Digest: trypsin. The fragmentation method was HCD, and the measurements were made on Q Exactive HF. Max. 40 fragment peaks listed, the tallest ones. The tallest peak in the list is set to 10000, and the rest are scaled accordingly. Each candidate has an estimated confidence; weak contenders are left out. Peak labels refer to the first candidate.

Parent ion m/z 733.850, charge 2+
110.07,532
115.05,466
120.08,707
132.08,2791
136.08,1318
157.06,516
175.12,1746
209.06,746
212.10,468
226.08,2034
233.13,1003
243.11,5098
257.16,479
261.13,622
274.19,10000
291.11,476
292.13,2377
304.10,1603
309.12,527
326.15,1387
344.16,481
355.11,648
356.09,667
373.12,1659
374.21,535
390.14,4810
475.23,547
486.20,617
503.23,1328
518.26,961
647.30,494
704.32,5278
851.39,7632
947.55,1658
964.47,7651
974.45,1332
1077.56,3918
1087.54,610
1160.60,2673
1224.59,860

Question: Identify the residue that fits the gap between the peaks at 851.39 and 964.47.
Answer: They sit 113.08 apart, and that matches leucine or isoleucine (L/I) (residue mass 113.08).

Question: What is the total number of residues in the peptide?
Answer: Length: 12 residues.

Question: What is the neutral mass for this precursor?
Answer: Using (m/z − 1.00728) × 2, the mass is 1465.685 Da.

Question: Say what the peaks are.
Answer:
120.08 → Imm-F
175.12 → y1
226.08 → b2-NH3
233.13 → internal M(ox)I-CO
243.11 → b2
257.16 → y2-NH3
261.13 → internal M(ox)I
274.19 → y2
326.15 → b3-CH4SO
373.12 → b3-NH3
374.21 → internal M(ox)IL
390.14 → b3
486.20 → b4-NH3
503.23 → b4
518.26 → y4
647.30 → y5
704.32 → y6
851.39 → y7
964.47 → y8
1077.56 → y9
1160.60 → y10-CH4SO
1224.59 → y10

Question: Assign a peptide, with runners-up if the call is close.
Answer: NQM(ox)ILFGEEDVR (0.99)

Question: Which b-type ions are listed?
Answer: b2, b3 and b4.

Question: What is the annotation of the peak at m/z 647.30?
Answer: It is y5 at m/z 647.30: the last 5 residues (EEDVR), charge 1+.